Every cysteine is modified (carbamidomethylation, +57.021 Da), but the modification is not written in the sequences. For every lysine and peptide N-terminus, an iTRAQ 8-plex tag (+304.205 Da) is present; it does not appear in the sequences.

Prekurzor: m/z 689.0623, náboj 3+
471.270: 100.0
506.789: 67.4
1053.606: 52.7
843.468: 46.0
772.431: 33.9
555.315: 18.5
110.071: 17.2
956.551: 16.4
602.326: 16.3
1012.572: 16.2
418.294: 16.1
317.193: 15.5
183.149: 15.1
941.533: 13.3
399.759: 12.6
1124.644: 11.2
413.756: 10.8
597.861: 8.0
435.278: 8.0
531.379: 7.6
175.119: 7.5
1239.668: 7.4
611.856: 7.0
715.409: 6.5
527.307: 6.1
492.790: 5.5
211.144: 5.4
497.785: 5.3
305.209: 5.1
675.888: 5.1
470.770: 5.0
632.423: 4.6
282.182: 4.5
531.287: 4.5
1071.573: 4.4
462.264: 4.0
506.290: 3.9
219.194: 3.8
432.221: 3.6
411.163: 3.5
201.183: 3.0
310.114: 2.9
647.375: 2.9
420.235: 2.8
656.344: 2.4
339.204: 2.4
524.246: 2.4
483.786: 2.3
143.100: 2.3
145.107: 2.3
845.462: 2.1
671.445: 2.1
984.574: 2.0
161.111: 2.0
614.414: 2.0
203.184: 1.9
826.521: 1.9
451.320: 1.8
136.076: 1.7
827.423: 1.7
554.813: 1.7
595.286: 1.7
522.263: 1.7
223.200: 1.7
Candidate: ILTGHDAPIAGLAVDAAR - 99%
PTMs: only the fixed ones
Theoretical neutral mass: 2064.1634 Da
Precursor mass error: +0.8 ppm
Organism: Phaeodactylum tricornutum
Order not fixed by the main ion series: G4-H5
What each peak is: y1 175.12; y3 317.19; y4 432.22; y5 531.29; y6 602.33; y7 715.41; y8 772.43; y9 843.47; y10 956.55; y11 1053.61; y11^2+ 527.31; y12 1124.64; y13 1239.67; b1 418.29; b2 531.38; b3 632.42; b5^2+ 413.76; b6 941.53; b6^2+ 471.27; b7 1012.57; b7^2+ 506.79; b8^2+ 555.32; b9^2+ 611.86; b10^2+ 647.38; b11^2+ 675.89; b3-H2O 614.41; b4-H2O 671.45; b6-H2O^2+ 462.26; b7-H2O^2+ 497.79; a7 984.57; internal PI-CO 183.15; internal PI 211.14; internal API 282.18; internal GHD 310.11; internal PIAG 339.20; internal TGHD 411.16; imm(H) 110.07

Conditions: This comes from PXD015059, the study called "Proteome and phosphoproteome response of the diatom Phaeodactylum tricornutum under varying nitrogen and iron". The sample originates from Phaeodactylum tricornutum. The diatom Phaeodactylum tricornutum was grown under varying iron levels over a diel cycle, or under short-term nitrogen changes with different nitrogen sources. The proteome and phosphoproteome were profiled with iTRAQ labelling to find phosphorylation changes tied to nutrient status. Sample details: material: cells. The peptides result from digestion with trypsin. Data were collected on LTQ Orbitrap Velos.